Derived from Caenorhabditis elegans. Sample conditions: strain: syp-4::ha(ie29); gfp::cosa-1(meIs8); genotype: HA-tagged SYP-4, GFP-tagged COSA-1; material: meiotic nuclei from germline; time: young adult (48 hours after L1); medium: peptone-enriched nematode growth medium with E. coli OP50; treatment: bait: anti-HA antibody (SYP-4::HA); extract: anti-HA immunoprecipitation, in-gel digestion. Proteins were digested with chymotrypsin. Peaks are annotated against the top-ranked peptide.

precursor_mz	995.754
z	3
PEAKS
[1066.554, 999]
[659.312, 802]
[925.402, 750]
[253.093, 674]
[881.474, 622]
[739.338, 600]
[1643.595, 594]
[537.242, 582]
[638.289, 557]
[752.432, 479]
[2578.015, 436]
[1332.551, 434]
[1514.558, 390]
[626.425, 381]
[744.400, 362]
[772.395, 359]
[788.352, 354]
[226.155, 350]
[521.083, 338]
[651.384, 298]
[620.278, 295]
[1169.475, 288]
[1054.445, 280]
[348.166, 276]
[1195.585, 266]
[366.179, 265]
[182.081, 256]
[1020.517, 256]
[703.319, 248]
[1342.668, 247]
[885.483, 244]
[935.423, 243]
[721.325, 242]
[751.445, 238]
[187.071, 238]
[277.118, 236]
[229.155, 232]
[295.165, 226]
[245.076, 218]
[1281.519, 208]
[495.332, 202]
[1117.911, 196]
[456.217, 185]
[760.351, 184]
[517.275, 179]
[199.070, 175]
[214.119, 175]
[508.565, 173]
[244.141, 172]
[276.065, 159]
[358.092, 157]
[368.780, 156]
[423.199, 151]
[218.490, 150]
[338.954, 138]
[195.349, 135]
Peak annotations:
mz,ion
182.081,y1 +Y
295.165,y2 +I
651.384,y5 +SRI
752.432,y6 +T
881.474,y7 +E
1066.554,y9 +GQ
1342.668,y11 +FE
253.093,b2 +HD
366.179,b3 +L
423.199,b4 +G
537.242,b5 +N
638.289,b6 +T
739.338,b7 +T
925.402,b9 +GE
1054.445,b10 +E
1169.475,b11 +D
1514.558,b14 +DDD
1643.595,b15 +E
2578.015,b23
348.166,b3-H2O
620.278,b6-H2O
721.325,b7-H2O
187.071,GE internal
244.141,SR internal
245.076,ED internal
277.118,EF internal
Likeliest peptide: HDLGNTTGEEDDDDEFEGQETSRIIY
Match confidence: 99%
PTMs: none
Calculated mass: 2984.2432 Da
Share of listed intensity explained: 57%
Neutral mass: 2984.240 Da
Stretches of unproven order: H1-D2, G8-E9, F16-E17, G18-Q19, S22-R23